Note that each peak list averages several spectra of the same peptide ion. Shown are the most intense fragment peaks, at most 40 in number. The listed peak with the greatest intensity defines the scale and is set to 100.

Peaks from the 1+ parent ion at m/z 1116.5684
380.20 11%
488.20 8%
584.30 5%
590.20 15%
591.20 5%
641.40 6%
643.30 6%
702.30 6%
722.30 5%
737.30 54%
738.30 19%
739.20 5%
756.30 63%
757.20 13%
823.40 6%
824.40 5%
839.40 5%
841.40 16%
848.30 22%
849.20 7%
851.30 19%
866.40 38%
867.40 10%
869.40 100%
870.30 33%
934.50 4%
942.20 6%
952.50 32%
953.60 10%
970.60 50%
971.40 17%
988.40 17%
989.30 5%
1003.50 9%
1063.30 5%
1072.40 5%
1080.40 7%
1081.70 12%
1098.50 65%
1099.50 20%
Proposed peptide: LHEFGGDITK
Conf.: 0.99
Modifications: none | Formula: C50H77N13O16 | Calculated mass: 1115.5611 Da | Stretches of unproven order: G6-D7
Annotation: 380.20 b3, 584.30 b5, 590.20 y6, 591.20 y6 M+1, 737.30 y7, 756.30 b7, 757.20 b7 M+1, 841.40 a8, 848.30 y8-H2O, 849.20 y8-H2O M+1, 851.30 b8-H2O, 866.40 y8, 867.40 y8 M+1, 869.40 b8, 870.30 b8 M+1, 952.50 b9-H2O, 953.60 b9-H2O M+1, 970.60 b9, 971.40 b9 M+1, 1003.50 y9, 1098.50 prec-H2O

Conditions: Species sampled: Escherichia coli. Fragmentation = CID. Fragments were measured at unit resolution, so match them within 0.5 m/z.